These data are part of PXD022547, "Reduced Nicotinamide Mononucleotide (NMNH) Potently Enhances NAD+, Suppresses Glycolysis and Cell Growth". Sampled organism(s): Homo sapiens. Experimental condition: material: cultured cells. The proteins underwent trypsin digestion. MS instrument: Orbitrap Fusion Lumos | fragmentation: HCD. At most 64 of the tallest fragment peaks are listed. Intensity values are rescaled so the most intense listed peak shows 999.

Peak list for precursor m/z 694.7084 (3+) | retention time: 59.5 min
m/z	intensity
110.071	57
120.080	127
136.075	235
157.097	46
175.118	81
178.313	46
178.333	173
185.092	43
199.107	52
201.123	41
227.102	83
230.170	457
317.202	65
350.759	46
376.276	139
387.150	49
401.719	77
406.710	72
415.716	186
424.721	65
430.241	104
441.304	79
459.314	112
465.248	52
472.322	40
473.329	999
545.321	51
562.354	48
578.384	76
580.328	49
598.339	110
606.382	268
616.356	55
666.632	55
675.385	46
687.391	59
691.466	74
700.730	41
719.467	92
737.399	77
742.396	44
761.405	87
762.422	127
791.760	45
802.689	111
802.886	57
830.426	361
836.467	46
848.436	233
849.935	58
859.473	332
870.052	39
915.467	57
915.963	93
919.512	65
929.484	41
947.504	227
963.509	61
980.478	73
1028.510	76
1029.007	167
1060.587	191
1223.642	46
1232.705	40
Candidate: (+229.16)-SPPSYSVLYPSSDPK(+229.16)
ID confidence: confident
Other possibilities: -
Mods: a TMT 6/10/11-plex tag on the N-terminus and a TMT 6/10/11-plex tag on K15; Formula: C90[13C]8H150N18[15N]2O29; Calculated monoisotopic mass: 2081.1087 Da; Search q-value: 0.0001; From protein: Synaptopodin (SYNPO, Q8N3V7); Species: Homo sapiens; Order taken from the database: P2-S4, S12-D13
Fragment matches: imm(Y) = 136.075; int. PS-CO = 157.097; int. PS = 185.092; cleaved tag = 230.170; b_1 = 317.202; y_1 = 376.276; int. PSSD = 387.150; y_6++ = 430.241; y_2 = 473.329; b_4-H2O = 580.328; b_4 = 598.339; y_4 = 675.385; b_5 = 761.405; y_5 = 762.422; b_6-H2O = 830.426; b_6 = 848.436; y_6 = 859.473; a_7 = 919.512; b_7 = 947.504; b_8 = 1060.587; b_9 = 1223.642